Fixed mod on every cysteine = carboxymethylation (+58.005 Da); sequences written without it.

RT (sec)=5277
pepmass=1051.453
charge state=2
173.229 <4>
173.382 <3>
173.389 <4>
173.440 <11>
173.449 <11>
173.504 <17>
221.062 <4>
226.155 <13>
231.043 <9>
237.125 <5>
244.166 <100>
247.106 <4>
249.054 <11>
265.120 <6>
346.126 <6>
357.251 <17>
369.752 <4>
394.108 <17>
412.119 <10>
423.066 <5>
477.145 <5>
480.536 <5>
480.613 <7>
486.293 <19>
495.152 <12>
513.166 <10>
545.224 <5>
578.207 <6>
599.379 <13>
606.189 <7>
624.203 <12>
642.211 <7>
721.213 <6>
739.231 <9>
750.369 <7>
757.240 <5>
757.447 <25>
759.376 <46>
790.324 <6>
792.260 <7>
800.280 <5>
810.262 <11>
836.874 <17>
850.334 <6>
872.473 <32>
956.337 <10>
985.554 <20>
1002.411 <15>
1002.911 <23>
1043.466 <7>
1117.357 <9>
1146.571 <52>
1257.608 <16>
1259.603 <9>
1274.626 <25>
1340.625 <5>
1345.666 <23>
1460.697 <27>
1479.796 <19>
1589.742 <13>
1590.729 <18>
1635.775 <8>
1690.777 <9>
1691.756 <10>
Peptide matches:
* CSYTEDAQCIDGTIEIPK (99%)
Modified residues: only the fixed ones
Formula: C87H136N20O36S2
Explained intensity: 64%
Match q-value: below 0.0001
Measured neutral mass: 2100.891 Da
Stretches of unproven order: C1-S2, G12-T13, P17-K18
Fragment assignments: 244.17 is y2, 357.25 is y3, 486.29 is y4, 599.38 is y5, 757.45 is y7, 872.47 is y8, 985.55 is y9, 1146.57 is y10, 1274.63 is y11, 1345.67 is y12, 1460.70 is y13, 1589.74 is y14, 1690.78 is y15, 249.05 is b2, 412.12 is b3, 513.17 is b4, 642.21 is b5, 757.24 is b6, 956.34 is b8, 1117.36 is b9, 226.16 is y2-H2O, 1257.61 is y11-NH3, 231.04 is b2-H2O, 394.11 is b3-H2O, 495.15 is b4-H2O, 624.20 is b5-H2O, 739.23 is b6-H2O, 810.26 is b7-H2O, 221.06 is a2, 237.13 is int(YT-CO), 247.11 is int(YT-H2O), 265.12 is int(YT), 346.13 is int(TED)

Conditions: Taxon: Sus scrofa. Recorded for this sample: material: vocal fold; treatment: native (not decellularized). For digestion, trypsin was used. Acquisition instrument: Orbitrap Fusion.